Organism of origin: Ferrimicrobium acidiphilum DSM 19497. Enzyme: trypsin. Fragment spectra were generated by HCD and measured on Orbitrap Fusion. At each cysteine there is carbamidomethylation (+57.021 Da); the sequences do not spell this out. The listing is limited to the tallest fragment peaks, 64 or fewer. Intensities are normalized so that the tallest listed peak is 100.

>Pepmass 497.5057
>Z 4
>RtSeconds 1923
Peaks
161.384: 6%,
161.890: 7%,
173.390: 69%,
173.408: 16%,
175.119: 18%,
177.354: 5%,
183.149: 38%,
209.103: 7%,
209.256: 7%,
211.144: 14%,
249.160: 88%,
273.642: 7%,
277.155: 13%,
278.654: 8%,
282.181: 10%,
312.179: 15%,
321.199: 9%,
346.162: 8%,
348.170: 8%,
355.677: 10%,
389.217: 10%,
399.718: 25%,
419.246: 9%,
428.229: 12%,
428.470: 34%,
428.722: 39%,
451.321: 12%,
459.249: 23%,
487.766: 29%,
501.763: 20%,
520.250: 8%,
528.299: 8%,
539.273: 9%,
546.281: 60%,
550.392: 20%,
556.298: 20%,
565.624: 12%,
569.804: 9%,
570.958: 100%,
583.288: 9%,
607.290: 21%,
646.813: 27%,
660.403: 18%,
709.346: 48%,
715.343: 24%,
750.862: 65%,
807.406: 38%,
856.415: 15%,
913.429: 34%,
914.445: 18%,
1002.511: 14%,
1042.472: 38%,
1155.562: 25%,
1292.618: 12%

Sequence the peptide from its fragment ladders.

With m/z 497.5057 and charge 4+, the precursor has a neutral mass of 1985.994 Da.

With water plus a proton (19.018) as the starting point, the y ladder from the C-terminus reads:
y1 175.119: +156.101 = R
y2 312.179: +137.060 = H
y3 459.249: +147.070 = F
y4 546.281: +87.032 = S
y5 709.346: +163.065 = Y
y6 856.415: +147.069 = F
y7 913.429: +57.014 = G
y8 1042.472: +129.043 = E
y9 1155.562: +113.090 = L/I
y10 1292.618: +137.056 = H
Delta mass, final y ion to intact peptide (MH+): 694.38 = a gap (residues unknown)

These singly charged ions give only part of the sequence: <694.38>HLEGFYSFHR. L stands for leucine or isoleucine, which have the same mass.

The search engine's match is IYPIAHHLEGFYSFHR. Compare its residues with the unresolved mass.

IYPIAH weighs 694.380, for the gap of 694.38.
The peptide's calculated mass is 1985.990 Da.

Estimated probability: 99%
Fragment matches: y1 175.119, PI-CO internal 183.149, AH internal 209.103, PI internal 211.144, a2 249.160, y4++ 273.642, b2 277.155, PIA internal 282.181, y2 312.179, AHH internal 346.162, y14++++ 428.470, y14++++ isotope 428.722, y3 459.249, y4 546.281, PIAHH internal 556.298, y14+++ 570.958, y10++ 646.813, y5 709.346, y11++ 715.343, y12++ 750.862, y13++ 807.406, y6 856.415, y7 913.429, y8 1042.472, y9 1155.562, y10 1292.618